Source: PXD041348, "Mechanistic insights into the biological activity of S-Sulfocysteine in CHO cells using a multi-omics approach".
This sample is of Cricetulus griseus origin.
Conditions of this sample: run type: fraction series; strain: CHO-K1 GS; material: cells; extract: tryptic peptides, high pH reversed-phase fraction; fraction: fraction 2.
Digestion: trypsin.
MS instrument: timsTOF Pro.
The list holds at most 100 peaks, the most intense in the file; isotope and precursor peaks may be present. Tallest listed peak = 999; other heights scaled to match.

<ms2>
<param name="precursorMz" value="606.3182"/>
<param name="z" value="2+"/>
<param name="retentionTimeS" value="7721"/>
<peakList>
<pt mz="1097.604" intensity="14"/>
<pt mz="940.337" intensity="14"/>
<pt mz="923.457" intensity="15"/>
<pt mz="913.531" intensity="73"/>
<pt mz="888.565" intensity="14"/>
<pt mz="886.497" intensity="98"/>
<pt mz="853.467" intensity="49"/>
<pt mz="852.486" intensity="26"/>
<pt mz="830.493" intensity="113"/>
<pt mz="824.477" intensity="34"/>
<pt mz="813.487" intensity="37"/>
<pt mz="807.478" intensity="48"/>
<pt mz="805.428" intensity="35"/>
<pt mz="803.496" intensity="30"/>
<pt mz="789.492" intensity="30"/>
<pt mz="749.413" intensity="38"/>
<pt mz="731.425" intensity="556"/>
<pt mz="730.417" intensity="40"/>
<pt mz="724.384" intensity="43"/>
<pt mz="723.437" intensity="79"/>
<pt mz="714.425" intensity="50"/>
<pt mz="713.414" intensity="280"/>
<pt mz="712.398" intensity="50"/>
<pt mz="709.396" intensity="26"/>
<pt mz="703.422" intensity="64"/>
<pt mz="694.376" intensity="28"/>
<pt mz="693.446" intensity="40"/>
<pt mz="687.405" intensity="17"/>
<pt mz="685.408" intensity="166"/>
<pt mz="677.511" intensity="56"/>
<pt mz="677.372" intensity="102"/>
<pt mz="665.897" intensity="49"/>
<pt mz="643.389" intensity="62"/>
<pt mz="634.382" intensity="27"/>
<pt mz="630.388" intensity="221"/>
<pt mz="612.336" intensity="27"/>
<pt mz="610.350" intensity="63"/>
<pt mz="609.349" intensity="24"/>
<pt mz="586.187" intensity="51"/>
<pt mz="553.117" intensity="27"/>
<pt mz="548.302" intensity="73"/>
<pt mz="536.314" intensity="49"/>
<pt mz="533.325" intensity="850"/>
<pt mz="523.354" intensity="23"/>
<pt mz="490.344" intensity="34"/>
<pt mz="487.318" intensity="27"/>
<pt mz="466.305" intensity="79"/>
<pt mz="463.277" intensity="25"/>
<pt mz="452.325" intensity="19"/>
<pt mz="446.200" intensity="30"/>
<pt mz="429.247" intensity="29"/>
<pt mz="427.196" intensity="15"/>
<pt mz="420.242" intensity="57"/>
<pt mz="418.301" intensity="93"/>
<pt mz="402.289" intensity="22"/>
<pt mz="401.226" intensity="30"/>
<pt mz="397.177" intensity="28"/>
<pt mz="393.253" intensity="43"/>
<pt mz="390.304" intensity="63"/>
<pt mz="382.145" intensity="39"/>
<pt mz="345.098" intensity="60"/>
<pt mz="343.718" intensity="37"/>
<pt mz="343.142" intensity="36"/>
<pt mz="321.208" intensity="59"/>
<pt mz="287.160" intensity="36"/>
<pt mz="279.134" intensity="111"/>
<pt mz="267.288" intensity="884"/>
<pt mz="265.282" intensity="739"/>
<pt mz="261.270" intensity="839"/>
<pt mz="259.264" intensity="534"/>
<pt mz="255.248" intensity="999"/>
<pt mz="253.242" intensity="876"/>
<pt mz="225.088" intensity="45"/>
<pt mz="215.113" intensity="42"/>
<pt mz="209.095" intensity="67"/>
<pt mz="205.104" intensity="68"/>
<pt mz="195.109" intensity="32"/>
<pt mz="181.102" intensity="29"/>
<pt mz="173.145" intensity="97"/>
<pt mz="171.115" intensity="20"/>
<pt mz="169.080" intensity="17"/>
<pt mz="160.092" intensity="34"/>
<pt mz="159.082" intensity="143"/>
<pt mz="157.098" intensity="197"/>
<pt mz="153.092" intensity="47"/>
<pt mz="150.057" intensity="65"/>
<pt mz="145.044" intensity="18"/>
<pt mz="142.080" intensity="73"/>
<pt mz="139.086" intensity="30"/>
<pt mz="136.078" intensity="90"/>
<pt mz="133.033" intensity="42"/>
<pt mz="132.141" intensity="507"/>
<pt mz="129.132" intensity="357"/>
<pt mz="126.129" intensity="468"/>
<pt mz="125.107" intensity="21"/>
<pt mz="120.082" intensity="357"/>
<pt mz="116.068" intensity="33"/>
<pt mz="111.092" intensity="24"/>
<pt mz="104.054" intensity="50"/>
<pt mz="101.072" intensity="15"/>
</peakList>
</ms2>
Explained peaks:
| m/z | ion |
|---|---|
| 104.054 | immonium M |
| 126.129 | reporter ion |
| 129.132 | reporter ion |
| 132.141 | reporter ion |
| 150.057 | y1 |
| 382.145 | y3 |
| 390.304 | a1 |
| 418.301 | b1 |
| 533.325 | b2 |
| 630.388 | b3 |
| 713.414 | b4-H2O |
| 731.425 | b4 |
| 830.493 | b5 |
| 913.531 | b6-H2O |
Hits:
1) (tmtpro)-IDPTVTMM | 0.98
Modifications: a TMTpro tag on the N-terminus
Formula: C46[13C]7H91N9[15N]2O16S2
Precursor error: -3.6 ppm
Matched intensity: 30%
Cleavages seen: 6 of 7
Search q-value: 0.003
Measured neutral mass: 1210.622 Da
Cleavage: one end was not made by the enzyme
Residues whose order the peaks leave open: T6-M7